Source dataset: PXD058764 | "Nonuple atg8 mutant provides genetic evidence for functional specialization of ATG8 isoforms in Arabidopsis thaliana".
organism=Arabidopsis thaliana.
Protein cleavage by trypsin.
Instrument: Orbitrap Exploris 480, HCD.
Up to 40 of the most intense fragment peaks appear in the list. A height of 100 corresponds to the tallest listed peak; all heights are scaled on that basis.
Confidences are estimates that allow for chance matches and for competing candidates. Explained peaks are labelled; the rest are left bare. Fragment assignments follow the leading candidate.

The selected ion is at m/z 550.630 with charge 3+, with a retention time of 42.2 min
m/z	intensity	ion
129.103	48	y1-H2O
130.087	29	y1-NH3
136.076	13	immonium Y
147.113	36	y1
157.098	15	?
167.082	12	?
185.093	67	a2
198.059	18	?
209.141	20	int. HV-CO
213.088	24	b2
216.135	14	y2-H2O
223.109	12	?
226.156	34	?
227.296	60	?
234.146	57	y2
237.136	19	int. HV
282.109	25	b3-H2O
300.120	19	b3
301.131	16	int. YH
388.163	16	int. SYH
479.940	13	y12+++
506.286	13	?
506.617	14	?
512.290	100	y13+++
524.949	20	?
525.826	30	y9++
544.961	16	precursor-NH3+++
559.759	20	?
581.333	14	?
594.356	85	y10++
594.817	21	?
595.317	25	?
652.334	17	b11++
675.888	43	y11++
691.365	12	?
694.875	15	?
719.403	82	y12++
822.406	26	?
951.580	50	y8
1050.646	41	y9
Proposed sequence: DPSYHVTLRPHISK
How sure: confident
Elemental formula: C74H116N22O21 | Theoretical neutral mass: 1648.8685 Da | Share of listed intensity explained: 73% | Backbone bonds with an ion: 9 of 13 | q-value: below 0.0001 | Observed mass: 1648.868 Da | Residues whose order the peaks leave open: T7-H11